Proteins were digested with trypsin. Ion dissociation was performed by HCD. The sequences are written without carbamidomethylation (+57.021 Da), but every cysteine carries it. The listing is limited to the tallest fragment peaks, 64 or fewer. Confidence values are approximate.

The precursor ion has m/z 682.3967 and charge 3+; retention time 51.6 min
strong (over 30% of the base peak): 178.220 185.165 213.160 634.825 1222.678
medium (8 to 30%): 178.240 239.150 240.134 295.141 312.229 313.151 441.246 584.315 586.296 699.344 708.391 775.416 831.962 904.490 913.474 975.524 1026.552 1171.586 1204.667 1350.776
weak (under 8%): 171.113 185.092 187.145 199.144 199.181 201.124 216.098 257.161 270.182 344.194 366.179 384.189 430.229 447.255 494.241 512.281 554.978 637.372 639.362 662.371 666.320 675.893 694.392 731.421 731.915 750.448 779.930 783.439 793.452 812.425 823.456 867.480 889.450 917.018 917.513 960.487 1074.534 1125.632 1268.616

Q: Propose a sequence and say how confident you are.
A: LVVAPSQKPVITIDHQATK, probability 0.99

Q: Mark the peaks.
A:
internal-VA: 171.113
internal-PS: 185.092
a2: 185.165
internal-VV: 199.144
b2: 213.160
internal-SQ: 216.098
internal-QK: 257.161
internal-VVA: 270.182
internal-PSQ-H2O: 295.141
b3: 312.229
internal-PSQ: 313.151
internal-SQK: 344.194
internal-IDH: 366.179
internal-APSQ: 384.189
y4-NH3: 430.229
internal-PSQK: 441.246
y4: 447.255
y5: 584.315
internal-PSQKPV: 637.372
y12++: 675.893
y6: 699.344
y14++: 783.439
y7: 812.425
y15-NH3++: 823.456
y15++: 831.962
y16++: 867.480
y8: 913.474
y17++: 917.018
y17++ 13C: 917.513
y9: 1026.552
y10: 1125.632
y11-H2O: 1204.667
y11: 1222.678
y12: 1350.776

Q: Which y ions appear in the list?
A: y4, y5, y6, y7, y8, y9, y10, y11, y12, y14, y15, y16 and y17.

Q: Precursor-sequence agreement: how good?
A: We calculate m/z 682.3966, so the error is +0.1 ppm.